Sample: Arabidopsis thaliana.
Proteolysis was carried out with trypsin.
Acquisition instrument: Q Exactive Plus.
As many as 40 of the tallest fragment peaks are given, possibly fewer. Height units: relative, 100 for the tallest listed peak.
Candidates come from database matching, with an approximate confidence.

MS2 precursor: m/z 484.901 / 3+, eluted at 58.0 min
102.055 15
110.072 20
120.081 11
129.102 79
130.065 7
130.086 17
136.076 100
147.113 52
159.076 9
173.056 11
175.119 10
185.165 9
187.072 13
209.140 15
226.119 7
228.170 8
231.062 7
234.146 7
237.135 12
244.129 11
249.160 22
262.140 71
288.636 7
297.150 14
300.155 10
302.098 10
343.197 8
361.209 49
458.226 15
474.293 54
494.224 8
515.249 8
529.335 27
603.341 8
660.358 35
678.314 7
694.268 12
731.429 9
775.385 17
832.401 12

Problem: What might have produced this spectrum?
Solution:
  VKDDYGDGELVDK (99%)

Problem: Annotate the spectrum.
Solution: 136.08 = Imm-Y, 129.10 = y1-H2O, 262.14 = y2, 474.29 = y4, 147.11 = y1, 361.21 = y3, 660.36 = y6, 130.09 = y1-NH3, 775.39 = y7, 458.23 = b4, 102.06 = Imm-E, 187.07 = internal-GE, 832.40 = y8, 173.06 = internal-GD, 244.13 = y2-H2O, 302.10 = internal-DGE, 300.16 = internal-GEL, 159.08 = internal-GE-CO, 228.17 = b2, 603.34 = y5, 343.20 = b3, 231.06 = internal-DD, 678.31 = b6

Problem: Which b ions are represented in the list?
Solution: b2, b3, b4 and b6.

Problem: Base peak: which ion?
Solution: The peak at m/z 136.076 belongs to Imm-Y, i.e. the immonium ion of tyrosine.

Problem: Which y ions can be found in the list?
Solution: y1, y2, y3, y4, y5, y6, y7 and y8.